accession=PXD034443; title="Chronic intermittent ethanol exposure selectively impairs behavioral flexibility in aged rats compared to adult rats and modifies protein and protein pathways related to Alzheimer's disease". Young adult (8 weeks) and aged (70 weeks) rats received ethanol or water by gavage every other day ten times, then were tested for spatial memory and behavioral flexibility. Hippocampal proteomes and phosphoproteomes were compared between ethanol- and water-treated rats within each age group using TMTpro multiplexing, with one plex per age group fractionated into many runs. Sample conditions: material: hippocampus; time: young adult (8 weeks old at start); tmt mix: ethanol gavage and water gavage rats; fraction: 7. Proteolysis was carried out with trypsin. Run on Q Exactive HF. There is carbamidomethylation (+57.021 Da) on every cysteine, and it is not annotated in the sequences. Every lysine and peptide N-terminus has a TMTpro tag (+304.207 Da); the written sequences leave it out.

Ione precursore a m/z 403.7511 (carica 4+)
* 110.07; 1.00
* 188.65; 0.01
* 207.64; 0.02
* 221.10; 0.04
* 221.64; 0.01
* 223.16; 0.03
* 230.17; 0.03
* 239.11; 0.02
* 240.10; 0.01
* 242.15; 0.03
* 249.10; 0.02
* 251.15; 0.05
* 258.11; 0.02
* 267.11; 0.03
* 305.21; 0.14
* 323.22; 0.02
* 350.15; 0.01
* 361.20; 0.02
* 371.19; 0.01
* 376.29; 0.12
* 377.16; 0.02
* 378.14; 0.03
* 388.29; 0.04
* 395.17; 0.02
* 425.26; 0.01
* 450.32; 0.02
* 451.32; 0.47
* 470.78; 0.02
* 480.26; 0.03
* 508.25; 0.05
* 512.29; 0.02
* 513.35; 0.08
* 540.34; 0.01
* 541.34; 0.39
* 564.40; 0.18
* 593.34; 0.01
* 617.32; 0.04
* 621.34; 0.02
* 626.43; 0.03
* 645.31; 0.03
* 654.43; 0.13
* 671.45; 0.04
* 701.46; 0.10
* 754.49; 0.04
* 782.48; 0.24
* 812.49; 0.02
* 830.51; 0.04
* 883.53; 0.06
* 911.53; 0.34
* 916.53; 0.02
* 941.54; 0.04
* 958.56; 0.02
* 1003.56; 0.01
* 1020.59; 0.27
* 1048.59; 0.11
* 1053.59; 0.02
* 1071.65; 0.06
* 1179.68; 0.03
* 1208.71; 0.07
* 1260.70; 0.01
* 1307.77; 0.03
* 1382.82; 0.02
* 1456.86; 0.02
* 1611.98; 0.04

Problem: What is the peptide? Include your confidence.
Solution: VHLQEHLK - confident, 99%

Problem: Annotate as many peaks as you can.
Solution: {"immonium H": 110.07, "internal HL-CO": 223.16, "internal EH-CO": 239.11, "internal QE-H2O": 240.10, "internal LQ": 242.15, "internal EH-H2O": 249.10, "internal HL": 251.15, "internal QE": 258.11, "internal EH": 267.11, "tag ion": 305.21, "internal LQE": 371.19, "a1": 376.29, "internal QEH-H2O": 377.16, "internal QEH": 395.17, "y1": 451.32, "y5-H2O²⁺": 470.78, "internal HLQE": 508.25, "a2": 513.35, "b2": 541.34, "y2": 564.40, "a3": 626.43, "b3": 654.43, "y3": 701.46, "a4": 754.49, "b4": 782.48, "y4-H2O": 812.49, "y4": 830.51, "a5": 883.53, "b5": 911.53, "y5-NH3": 941.54, "y5": 958.56, "a6": 1020.59, "b6": 1048.59, "y6": 1071.65, "y7": 1208.71, "precursor": 1611.98}

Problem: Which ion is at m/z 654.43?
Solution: That peak, m/z 654.43, is b3: the first 3 residues (VHL), charge 1+.

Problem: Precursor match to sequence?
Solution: The m/z should be 403.7511 in theory, so the error is 0.0 ppm.